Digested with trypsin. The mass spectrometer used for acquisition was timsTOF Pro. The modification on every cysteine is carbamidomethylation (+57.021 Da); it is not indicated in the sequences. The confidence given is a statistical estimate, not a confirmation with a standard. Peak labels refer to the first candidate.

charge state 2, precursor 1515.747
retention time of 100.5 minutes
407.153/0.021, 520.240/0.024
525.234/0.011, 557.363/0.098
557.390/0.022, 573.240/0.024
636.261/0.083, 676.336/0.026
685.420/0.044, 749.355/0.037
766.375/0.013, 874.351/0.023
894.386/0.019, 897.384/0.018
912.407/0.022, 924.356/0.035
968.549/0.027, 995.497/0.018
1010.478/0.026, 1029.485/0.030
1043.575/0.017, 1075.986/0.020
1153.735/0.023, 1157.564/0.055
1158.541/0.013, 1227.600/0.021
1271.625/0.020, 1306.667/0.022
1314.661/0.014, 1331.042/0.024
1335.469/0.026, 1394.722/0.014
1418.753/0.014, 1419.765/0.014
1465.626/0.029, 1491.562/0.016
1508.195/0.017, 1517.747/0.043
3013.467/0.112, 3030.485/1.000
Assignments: 557.363 = y5; 685.420 = y6; 407.153 = b3; 520.240 = b4; 1010.478 = b8; 894.386 = b7-17; 3030.485 = prec
Match: DQYLDIYVFGVGNEIFDEDIQPLVTK
Reliability: 0.60
Next best: other, 0.40
Neutral mass: 3029.479 Da